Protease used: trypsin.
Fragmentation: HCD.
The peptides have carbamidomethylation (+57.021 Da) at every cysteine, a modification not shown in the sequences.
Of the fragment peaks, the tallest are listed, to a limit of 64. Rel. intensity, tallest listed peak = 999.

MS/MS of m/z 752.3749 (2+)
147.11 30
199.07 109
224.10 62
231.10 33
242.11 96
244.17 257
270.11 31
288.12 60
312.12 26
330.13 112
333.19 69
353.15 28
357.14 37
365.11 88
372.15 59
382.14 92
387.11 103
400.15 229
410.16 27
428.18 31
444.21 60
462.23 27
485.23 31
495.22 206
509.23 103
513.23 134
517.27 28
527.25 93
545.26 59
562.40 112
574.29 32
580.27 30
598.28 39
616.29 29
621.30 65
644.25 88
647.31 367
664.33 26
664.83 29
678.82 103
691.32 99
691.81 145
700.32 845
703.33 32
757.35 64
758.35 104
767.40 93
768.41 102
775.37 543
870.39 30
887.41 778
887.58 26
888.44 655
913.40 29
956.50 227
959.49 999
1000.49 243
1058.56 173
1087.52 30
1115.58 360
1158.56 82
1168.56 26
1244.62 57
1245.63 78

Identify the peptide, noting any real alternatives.
ASTEGVAIQGQQ(deam)GTR
Match confidence: fairly confident
Alternative assignments: ASTEGVAIQGQ(deam)QGTR, doubtful

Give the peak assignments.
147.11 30 none
199.07 109 none
224.10 62 none
231.10 33 int. TE
242.11 96 b3-H2O
244.17 257 none
270.11 31 int. TEG-H2O
288.12 60 int. TEG
312.12 26 none
330.13 112 none
333.19 69 y3
353.15 28 none
357.14 37 none
365.11 88 none
372.15 59 int. GQQ(deam)G
382.14 92 none
387.11 103 none
400.15 229 none
410.16 27 none
428.18 31 b5-H2O
444.21 60 none
462.23 27 y4
485.23 31 none
495.22 206 none
509.23 103 none
513.23 134 none
517.27 28 none
527.25 93 b6-H2O
545.26 59 b6
562.40 112 none
574.29 32 none
580.27 30 none
598.28 39 b7-H2O
616.29 29 b7
621.30 65 none
644.25 88 none
647.31 367 y6
664.33 26 y13-H2O 2+
664.83 29 y13-NH3 2+
678.82 103 none
691.32 99 none
691.81 145 none
700.32 845 none
703.33 32 none
757.35 64 y7-H2O
758.35 104 y7-NH3
767.40 93 none
768.41 102 none
775.37 543 y7
870.39 30 none
887.41 778 none
887.58 26 none
888.44 655 none
913.40 29 none
956.50 227 none
959.49 999 y9
1000.49 243 none
1058.56 173 y10
1087.52 30 none
1115.58 360 y11
1158.56 82 none
1168.56 26 none
1244.62 57 y12
1245.63 78 y12 isotope